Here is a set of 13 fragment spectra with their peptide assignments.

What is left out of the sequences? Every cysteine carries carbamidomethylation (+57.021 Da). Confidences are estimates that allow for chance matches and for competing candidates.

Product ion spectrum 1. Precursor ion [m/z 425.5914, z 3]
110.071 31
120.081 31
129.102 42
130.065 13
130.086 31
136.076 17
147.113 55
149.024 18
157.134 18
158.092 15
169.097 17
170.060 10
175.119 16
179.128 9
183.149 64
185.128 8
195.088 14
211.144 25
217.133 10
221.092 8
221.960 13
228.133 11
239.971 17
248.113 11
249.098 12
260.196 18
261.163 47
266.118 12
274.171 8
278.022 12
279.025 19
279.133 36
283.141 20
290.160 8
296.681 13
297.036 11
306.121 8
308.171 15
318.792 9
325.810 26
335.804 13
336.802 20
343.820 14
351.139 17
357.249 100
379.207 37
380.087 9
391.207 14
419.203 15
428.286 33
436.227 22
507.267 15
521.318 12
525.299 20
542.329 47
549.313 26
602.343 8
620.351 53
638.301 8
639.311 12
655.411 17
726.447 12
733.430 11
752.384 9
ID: LQHGLALNAPIK
Probability correct: 99%
Runners-up: n/a
PTMs: none
Monoisotopic mass: 1273.7507 Da
Share of listed intensity explained: 60%
Residues whose order the peaks leave open: L1-H3
Explained peaks: 110.071 imm(H) | 129.102 y1-18 | 130.086 y1-17 | 147.113 y1 | 157.134 int(LA-28) | 169.097 int(AP) | 179.128 y3^2 | 183.149 int(PI-28) | 185.128 int(LA) | 195.088 int(HG) | 211.144 int(PI) | 228.133 int(LN) | 260.196 y2 | 283.141 int(NAP) | 308.171 int(HGL) | 357.249 y3 | 379.207 b3 | 419.203 b4-17 | 428.286 y4 | 436.227 b4 | 521.318 a5 | 525.299 y5-17 | 542.329 y5 | 549.313 b5 | 602.343 b6-18 | 620.351 b6 | 655.411 y6 | 726.447 y7 | 733.430 b7

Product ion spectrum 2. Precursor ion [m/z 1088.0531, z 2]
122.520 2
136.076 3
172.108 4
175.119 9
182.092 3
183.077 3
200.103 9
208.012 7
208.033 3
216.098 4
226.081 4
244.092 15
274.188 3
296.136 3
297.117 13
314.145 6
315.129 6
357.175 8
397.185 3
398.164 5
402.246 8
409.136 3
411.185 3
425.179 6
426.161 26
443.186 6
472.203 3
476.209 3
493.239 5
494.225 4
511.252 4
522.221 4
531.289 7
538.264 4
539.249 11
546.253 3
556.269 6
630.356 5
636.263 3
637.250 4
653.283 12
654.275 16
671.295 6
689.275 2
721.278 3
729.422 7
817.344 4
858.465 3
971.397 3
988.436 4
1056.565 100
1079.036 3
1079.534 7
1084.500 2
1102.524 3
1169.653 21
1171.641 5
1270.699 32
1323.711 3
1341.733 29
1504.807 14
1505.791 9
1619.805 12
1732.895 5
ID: QANELDYATLPTEVVEQVR
Probability correct: 99%
Runners-up: n/a
PTMs: none
Monoisotopic mass: 2174.0855 Da
Share of listed intensity explained: 84%
Residues whose order the peaks leave open: Q1-A2, P11-T12
Explained peaks: 136.076 imm(Y) | 172.108 a2 | 175.119 y1 | 182.092 b2-18 | 183.077 b2-17 | 200.103 b2 | 216.098 int(NE-28) | 226.081 int(NE-18) | 244.092 int(NE) | 274.188 y2 | 296.136 b3-18 | 297.117 b3-17 | 314.145 b3 | 315.129 int(ANE) | 357.175 int(NEL) | 402.246 y3 | 425.179 b4-18 | 426.161 b4-17 | 443.186 b4 | 472.203 int(NELD) | 531.289 y4 | 538.264 b5-18 | 539.249 b5-17 | 556.269 b5 | 630.356 y5 | 653.283 b6-18 | 654.275 b6-17 | 671.295 b6 | 729.422 y6 | 817.344 b7-17 | 858.465 y7 | 988.436 b9-18 | 1056.565 y9 | 1079.036 prec-18^2 | 1079.534 prec-17^2 | 1169.653 y10 | 1270.699 y11 | 1323.711 y12-18 | 1341.733 y12 | 1504.807 y13 | 1619.805 y14 | 1732.895 y15

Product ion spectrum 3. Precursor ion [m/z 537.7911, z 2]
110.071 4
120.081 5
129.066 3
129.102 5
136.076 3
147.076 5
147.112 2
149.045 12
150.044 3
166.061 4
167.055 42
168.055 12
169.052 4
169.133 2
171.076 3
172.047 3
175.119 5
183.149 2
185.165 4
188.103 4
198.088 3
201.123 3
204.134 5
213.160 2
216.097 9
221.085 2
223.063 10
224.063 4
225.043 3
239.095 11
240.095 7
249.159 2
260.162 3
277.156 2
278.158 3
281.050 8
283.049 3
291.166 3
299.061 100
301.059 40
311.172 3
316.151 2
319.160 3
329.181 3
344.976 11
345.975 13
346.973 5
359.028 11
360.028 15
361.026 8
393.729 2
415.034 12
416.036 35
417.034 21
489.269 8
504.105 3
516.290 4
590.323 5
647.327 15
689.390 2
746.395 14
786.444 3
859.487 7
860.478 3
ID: NTLVMINNR
Probability correct: 90%
Runners-up: n/a
PTMs: none
Monoisotopic mass: 1073.5652 Da
Share of listed intensity explained: 12%
Residues whose order the peaks leave open: N1-T2, I6-N8
Explained peaks: 175.119 y1 | 188.103 a2 | 198.088 b2-18 | 216.097 b2 | 311.172 b3-18 | 329.181 b3 | 516.290 y4 | 647.327 y5 | 746.395 y6 | 859.487 y7

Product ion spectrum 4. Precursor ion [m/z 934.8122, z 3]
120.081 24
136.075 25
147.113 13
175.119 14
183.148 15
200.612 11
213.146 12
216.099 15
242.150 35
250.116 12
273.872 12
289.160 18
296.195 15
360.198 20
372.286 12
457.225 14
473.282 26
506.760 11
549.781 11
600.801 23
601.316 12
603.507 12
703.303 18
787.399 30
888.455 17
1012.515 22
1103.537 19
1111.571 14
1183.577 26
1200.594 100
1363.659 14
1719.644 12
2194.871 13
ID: IQEQGM[Oxidation]PLVVLTNYPSQTAQDLANR
Probability correct: 99%
Runners-up: n/a
PTMs: oxidation on M6
Monoisotopic mass: 2801.4018 Da
Share of listed intensity explained: 67%
Residues whose order the peaks leave open: I1-Q2, E3-M6, P7-V9, L11-N13, S16-Q17, A19-D21
Explained peaks: 136.075 imm(Y) | 175.119 y1 | 216.099 int(TN) | 242.150 b2 | 289.160 y2 | 360.198 y3 | 473.282 y4 | 600.801 y11^2 | 703.303 b6 | 787.399 y7 | 888.455 y8 | 1012.515 b9 | 1103.537 y10 | 1111.571 b10 | 1183.577 y11-17 | 1200.594 y11 | 1363.659 y12

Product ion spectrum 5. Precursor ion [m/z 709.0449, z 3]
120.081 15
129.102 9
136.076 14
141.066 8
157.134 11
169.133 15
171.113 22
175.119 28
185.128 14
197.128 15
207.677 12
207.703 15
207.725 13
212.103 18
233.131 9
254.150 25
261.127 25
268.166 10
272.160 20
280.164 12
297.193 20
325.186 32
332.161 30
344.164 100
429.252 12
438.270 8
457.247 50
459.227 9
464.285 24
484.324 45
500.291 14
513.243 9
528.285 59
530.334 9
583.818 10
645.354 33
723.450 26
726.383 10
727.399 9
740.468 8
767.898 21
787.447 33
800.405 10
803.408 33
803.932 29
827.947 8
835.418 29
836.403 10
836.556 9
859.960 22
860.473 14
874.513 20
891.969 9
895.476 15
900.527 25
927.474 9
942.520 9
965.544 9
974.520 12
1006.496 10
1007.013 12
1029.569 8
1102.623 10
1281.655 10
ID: LGTALAM[Oxidation]AVDHEIGM[Oxidation]VPLVR
Probability correct: 99%
Runners-up: n/a
PTMs: oxidation on M7 and oxidation on M15
Monoisotopic mass: 2124.1071 Da
Share of listed intensity explained: 47%
Residues whose order the peaks leave open: L1-G2, A6-M7, A8-V9, G14-V16, P17-V19
Explained peaks: 171.113 b2 | 175.119 y1 | 254.150 b3-18 | 272.160 b3 | 325.186 b4-18 | 332.161 int(LAM[Oxidation]) | 344.164 int(M[Oxidation]VP) | 438.270 b5-18 | 457.247 int(M[Oxidation]VPL) | 484.324 y4 | 583.818 y10^2 | 723.450 y7-64 | 726.383 y13^2 | 787.447 y7 | 835.418 y15^2 | 859.960 y16-64^2 | 891.969 y16^2 | 895.476 y17-64^2 | 900.527 y8 | 927.474 y17^2 | 1029.569 y9 | 1281.655 y11

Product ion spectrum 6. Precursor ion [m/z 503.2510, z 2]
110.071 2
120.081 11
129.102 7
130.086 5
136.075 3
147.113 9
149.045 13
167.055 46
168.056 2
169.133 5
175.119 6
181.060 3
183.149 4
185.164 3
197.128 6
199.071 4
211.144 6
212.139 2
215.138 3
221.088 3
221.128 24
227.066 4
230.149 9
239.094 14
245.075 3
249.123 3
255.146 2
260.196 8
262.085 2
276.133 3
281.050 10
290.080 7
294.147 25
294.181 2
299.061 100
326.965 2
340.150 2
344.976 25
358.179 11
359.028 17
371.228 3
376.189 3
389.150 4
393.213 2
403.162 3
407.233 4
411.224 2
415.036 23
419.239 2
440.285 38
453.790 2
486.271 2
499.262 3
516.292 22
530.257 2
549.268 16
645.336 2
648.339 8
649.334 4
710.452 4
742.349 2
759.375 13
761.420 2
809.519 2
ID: EDLVCEIK
Probability correct: 90%
Runners-up: n/a
PTMs: only the fixed ones
Monoisotopic mass: 1004.4848 Da
Share of listed intensity explained: 12%
Residues whose order the peaks leave open: E1-D2, C5-E6
Explained peaks: 129.102 y1-18 | 130.086 y1-17 | 147.113 y1 | 227.066 b2-18 | 245.075 b2 | 260.196 y2 | 340.150 b3-18 | 371.228 y3-18 | 549.268 y4 | 648.339 y5 | 761.420 y6

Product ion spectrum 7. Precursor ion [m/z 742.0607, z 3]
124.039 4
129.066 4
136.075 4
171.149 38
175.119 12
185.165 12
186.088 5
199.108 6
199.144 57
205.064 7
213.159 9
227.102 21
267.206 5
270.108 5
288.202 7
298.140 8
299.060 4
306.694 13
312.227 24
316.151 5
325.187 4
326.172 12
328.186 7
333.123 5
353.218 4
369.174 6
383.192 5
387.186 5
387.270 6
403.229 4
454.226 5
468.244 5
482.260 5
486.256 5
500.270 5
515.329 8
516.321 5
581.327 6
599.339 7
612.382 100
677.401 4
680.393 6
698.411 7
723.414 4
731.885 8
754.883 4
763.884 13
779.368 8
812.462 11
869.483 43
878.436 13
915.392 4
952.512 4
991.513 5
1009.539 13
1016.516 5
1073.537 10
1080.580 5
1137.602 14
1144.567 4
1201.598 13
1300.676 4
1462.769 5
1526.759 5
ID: VVIVDTAPEVGAGM[Oxidation]GAEPGAVIR
Probability correct: 99%
Runners-up: n/a
PTMs: oxidation on M14
Monoisotopic mass: 2223.1569 Da
Share of listed intensity explained: 84%
Residues whose order the peaks leave open: V4-A7, P8-E9, A16-E17, G19-A20
Explained peaks: 129.066 int(GA) | 171.149 a2 | 175.119 y1 | 185.165 int(VI-28) | 186.088 int(GAG) | 199.108 int(PE-28) | 199.144 b2 | 205.064 int(GM[Oxidation]) | 213.159 int(VI) | 227.102 int(PE) | 288.202 y2 | 298.140 int(APE) | 306.694 y6^2 | 312.227 b3 | 316.151 int(VDT) | 325.187 int(PGAV) | 326.172 int(PEV) | 328.186 int(IVD) | 333.123 int(GAGM[Oxidation]) | 383.192 int(PEVG) | 387.186 int(VDTA) | 387.270 y3 | 454.226 int(PEVGA) | 515.329 y5 | 612.382 y6 | 680.393 b7-18 | 698.411 b7 | 723.414 y7-18 | 731.885 y16-64^2 | 754.883 y16-18^2 | 763.884 y16^2 | 812.462 y8 | 869.483 y9 | 952.512 y10-64 | 1009.539 y11-64 | 1016.516 y10 | 1073.537 y11 | 1080.580 y12-64 | 1137.602 y13-64 | 1144.567 y12 | 1201.598 y13 | 1300.676 y14 | 1462.769 y16-64 | 1526.759 y16

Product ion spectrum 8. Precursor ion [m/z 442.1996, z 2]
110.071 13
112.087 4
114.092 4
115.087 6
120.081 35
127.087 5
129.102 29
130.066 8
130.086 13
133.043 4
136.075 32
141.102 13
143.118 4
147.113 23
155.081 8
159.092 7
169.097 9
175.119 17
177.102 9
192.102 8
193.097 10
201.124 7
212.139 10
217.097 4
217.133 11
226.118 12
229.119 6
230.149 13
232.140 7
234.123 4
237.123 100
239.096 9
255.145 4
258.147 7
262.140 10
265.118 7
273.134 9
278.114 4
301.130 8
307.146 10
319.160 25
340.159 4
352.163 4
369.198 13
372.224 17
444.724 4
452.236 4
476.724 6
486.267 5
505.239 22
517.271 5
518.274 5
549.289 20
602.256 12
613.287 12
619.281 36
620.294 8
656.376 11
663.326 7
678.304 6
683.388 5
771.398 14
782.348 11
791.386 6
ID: TYNWGDK
Probability correct: 99%
Runners-up: n/a
PTMs: none
Monoisotopic mass: 882.3872 Da
Share of listed intensity explained: 43%
Residues whose order the peaks leave open: none
Explained peaks: 129.102 y1-18 | 130.086 y1-17 | 136.075 imm(Y) | 147.113 y1 | 159.092 imm(W) | 237.123 a2 | 262.140 y2 | 265.118 b2 | 319.160 y3 | 505.239 y4 | 602.256 y5-17 | 619.281 y5 | 782.348 y6

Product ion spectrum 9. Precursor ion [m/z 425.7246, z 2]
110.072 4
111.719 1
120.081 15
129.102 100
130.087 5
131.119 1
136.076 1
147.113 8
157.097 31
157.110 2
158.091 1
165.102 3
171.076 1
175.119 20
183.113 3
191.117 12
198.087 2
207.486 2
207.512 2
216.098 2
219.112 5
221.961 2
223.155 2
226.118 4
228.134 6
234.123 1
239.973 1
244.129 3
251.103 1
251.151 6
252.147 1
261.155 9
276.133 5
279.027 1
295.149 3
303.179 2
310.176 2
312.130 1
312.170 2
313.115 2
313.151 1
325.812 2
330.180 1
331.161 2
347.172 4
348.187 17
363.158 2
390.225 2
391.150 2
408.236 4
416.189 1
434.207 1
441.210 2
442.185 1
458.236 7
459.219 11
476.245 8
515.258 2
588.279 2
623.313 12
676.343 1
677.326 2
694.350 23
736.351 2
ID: GVAFQSNK
Probability correct: 99%
Runners-up: n/a
PTMs: none
Monoisotopic mass: 849.4345 Da
Share of listed intensity explained: 74%
Residues whose order the peaks leave open: G1-V2
Explained peaks: 120.081 imm(F) | 129.102 a2 | 130.087 y1-17 | 147.113 y1 | 157.097 b2 | 191.117 int(AF-28) | 198.087 int(QS-18) | 216.098 int(QS) | 219.112 int(AF) | 228.134 b3 | 244.129 y2-17 | 261.155 y2 | 276.133 int(FQ) | 331.161 y3-17 | 347.172 int(AFQ) | 348.187 y3 | 458.236 y4-18 | 459.219 y4-17 | 476.245 y4 | 623.313 y5 | 676.343 y6-18 | 677.326 y6-17 | 694.350 y6

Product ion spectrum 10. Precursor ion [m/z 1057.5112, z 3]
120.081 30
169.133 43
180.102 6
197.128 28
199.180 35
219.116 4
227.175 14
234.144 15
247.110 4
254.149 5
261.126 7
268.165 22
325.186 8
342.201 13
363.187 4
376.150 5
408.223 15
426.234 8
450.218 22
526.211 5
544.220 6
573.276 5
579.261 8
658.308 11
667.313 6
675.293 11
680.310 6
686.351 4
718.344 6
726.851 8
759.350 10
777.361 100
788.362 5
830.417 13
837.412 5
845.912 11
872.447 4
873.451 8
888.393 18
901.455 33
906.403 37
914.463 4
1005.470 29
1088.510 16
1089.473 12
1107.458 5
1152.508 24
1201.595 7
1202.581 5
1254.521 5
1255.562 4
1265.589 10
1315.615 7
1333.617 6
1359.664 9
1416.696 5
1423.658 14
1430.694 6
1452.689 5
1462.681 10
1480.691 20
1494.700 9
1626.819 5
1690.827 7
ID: LIDFGFHAPTM[Oxidation]SFPVAGTLM[Oxidation]VEPTESESK
Probability correct: 99%
Runners-up: n/a
PTMs: oxidation on M11 and oxidation on M20
Monoisotopic mass: 3169.4988 Da
Share of listed intensity explained: 85%
Residues whose order the peaks leave open: F4-H7, P9-S12, P14-V15, G17-T18, S28-K29
Explained peaks: 120.081 imm(F) | 169.133 int(PV-28) | 197.128 int(PV) | 199.180 a2 | 219.116 int(M[Oxidation]V-28) | 227.175 b2 | 234.144 y2 | 247.110 int(M[Oxidation]V) | 261.126 int(LM[Oxidation]) | 268.165 int(PVA) | 325.186 int(PVAG) | 342.201 b3 | 363.187 y3 | 376.150 int(M[Oxidation]VE) | 426.234 int(PVAGT) | 450.218 y4 | 544.220 int(PTESE) | 579.261 y5 | 658.308 b12-18^2 | 667.313 b12^2 | 680.310 y6 | 759.350 y7-18 | 777.361 y7 | 830.417 b7 | 845.912 y16^2 | 888.393 y8-18 | 901.455 b8 | 906.403 y8 | 1005.470 y9 | 1088.510 y10-64 | 1152.508 y10 | 1201.595 y11-64 | 1265.589 y11 | 1315.615 b12-18 | 1333.617 b12 | 1359.664 y13-64 | 1416.696 b13-64 | 1423.658 y13 | 1430.694 y14-64 | 1452.689 a13 | 1462.681 b13-18 | 1480.691 b13 | 1494.700 y14 | 1626.819 y16-64 | 1690.827 y16

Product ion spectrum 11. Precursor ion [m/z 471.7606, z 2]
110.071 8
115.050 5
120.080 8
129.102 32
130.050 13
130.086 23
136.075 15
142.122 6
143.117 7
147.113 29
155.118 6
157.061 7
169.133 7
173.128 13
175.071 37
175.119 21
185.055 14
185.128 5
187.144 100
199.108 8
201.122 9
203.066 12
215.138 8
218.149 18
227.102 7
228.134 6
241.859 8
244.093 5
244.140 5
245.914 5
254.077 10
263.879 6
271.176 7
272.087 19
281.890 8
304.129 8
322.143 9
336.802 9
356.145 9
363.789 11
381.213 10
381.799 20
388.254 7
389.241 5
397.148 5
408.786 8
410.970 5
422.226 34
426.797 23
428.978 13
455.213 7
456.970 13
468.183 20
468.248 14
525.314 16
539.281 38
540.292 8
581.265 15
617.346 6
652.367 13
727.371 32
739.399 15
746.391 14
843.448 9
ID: VPEEVLEK
Probability correct: 85%
Runners-up: another sequence or form, 15%
PTMs: none
Monoisotopic mass: 941.5070 Da
Share of listed intensity explained: 19%
Residues whose order the peaks leave open: L6-E7
Explained peaks: 129.102 y1-18 | 130.086 y1-17 | 147.113 y1 | 169.133 a2 | 389.241 y3 | 422.226 y7^2 | 455.213 b4 | 617.346 y5 | 746.391 y6 | 843.448 y7

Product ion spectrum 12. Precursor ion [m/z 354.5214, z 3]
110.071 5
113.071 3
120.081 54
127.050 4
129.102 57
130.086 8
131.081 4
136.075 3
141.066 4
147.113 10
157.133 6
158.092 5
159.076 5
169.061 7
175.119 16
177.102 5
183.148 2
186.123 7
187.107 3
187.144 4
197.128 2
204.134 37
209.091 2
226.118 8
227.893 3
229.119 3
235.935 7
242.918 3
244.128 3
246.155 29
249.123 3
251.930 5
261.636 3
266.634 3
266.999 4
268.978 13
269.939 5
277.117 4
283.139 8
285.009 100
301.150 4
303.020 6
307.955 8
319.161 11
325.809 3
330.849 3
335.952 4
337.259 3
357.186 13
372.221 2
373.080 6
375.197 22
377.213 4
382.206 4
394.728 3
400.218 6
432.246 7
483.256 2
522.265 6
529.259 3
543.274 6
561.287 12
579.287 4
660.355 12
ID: TGDKVELDGK
Probability correct: 99%
Runners-up: n/a
PTMs: none
Monoisotopic mass: 1060.5401 Da
Share of listed intensity explained: 32%
Residues whose order the peaks leave open: T1-G2
Explained peaks: 129.102 y1-18 | 130.086 y1-17 | 131.081 a2 | 141.066 b2-18 | 147.113 y1 | 159.076 b2 | 186.123 y2-18 | 187.107 y2-17 | 204.134 y2 | 301.150 y3-18 | 319.161 y3 | 394.728 y7^2 | 400.218 int(GDKV) | 432.246 y4 | 483.256 b5-18 | 543.274 y5-18 | 561.287 y5 | 660.355 y6

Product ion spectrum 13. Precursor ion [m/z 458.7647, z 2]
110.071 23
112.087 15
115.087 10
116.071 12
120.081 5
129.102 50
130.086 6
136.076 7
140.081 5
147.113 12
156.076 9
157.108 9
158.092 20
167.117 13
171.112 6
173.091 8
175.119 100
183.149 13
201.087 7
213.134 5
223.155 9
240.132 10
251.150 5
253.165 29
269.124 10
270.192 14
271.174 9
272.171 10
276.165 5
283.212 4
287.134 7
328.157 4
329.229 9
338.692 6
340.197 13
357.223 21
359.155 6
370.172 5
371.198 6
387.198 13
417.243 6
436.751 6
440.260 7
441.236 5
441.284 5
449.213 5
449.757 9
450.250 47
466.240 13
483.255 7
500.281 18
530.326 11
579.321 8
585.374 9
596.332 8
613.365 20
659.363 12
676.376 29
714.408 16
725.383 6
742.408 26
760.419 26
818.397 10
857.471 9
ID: RTELLER
Probability correct: 99%
Runners-up: n/a
PTMs: none
Monoisotopic mass: 915.5138 Da
Share of listed intensity explained: 44%
Residues whose order the peaks leave open: T2-E3
Explained peaks: 112.087 imm(R-17) | 157.108 y1-18 | 158.092 y1-17 | 175.119 y1 | 287.134 y2-17 | 370.172 b3-17 | 387.198 b3 | 417.243 y3 | 449.757 prec-18^2 | 450.250 prec-17^2 | 483.255 b4-17 | 500.281 b4 | 530.326 y4 | 585.374 a5 | 613.365 b5 | 714.408 a6 | 725.383 b6-17 | 742.408 b6 | 760.419 y6

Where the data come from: Protease for the digest: trypsin. Instrument: Q Exactive (fragmentation by HCD).